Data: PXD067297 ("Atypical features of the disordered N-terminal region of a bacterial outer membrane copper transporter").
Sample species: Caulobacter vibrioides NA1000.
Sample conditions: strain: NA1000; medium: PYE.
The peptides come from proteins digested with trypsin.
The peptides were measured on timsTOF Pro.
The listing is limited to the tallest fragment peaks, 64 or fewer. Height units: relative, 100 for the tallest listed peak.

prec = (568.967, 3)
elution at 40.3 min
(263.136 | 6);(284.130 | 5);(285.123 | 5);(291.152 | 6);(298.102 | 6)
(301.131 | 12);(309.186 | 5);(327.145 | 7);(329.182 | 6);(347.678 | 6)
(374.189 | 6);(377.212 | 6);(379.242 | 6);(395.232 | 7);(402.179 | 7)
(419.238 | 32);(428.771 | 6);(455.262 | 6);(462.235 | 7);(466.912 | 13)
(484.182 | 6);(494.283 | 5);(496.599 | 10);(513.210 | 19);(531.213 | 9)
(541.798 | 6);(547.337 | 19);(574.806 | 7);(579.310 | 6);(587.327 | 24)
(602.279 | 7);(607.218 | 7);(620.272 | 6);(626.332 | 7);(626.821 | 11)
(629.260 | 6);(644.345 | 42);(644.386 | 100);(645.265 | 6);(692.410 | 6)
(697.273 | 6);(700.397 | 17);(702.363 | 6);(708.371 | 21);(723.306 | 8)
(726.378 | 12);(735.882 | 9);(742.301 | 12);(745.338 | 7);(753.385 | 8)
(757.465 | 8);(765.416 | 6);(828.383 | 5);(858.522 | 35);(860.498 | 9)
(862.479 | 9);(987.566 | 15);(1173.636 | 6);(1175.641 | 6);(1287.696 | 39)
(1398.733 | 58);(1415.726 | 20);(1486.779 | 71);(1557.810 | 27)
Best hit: FAAQNWETLPKPFR
Confidence: high, 99%
Not ruled out: nothing close
Modifications: none; Intensity explained: 61%; Cleavages seen: 11 of 13
Peaks accounted for: 301.131 -> int(NW), 379.242 -> y6 2+, 419.238 -> y3, 494.283 -> y8 2+, 547.337 -> y4, 587.327 -> y9 2+, 644.345 -> y10 2+, 644.386 -> y5, 708.371 -> y11 2+, 757.465 -> y6, 858.522 -> y7, 987.566 -> y8, 1173.636 -> y9, 1287.696 -> y10, 1398.733 -> y11-NH3, 1415.726 -> y11, 1486.779 -> y12, 1557.810 -> y13